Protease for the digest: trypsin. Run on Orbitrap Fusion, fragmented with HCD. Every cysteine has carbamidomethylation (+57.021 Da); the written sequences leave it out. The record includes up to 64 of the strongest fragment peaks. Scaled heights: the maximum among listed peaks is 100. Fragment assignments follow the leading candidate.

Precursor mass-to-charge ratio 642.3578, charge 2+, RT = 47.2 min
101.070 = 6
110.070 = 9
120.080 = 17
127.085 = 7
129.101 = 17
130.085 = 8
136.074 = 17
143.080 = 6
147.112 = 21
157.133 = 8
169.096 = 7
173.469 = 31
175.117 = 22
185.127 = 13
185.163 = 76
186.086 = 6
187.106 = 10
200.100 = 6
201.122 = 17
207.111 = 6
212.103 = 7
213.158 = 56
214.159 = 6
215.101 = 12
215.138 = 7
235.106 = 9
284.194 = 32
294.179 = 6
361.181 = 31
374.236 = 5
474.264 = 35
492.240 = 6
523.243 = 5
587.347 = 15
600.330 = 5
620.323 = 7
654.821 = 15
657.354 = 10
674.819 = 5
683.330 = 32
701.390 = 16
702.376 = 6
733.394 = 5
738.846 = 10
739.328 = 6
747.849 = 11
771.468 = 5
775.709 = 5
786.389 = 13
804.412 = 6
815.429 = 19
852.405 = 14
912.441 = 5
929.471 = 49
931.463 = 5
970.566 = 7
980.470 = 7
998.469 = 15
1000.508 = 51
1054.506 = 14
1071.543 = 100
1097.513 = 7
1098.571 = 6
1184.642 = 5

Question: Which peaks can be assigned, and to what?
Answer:
int(AA) 143.080
int(LA-CO) 157.133
y1 175.117
int(LA) 185.127
a2 185.163
int(AN) 186.086
b2 213.158
b2 13C 214.159
b3 284.194
y3 361.181
y4 474.264
y9-NH3++ 492.240
y5 587.347
y6 701.390
y7 815.429
y8-NH3 912.441
y8 929.471
y9 1000.508
y10 1071.543

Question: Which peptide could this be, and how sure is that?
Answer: VLAANNNIIGER, probability 0.99

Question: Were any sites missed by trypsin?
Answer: No missed sites.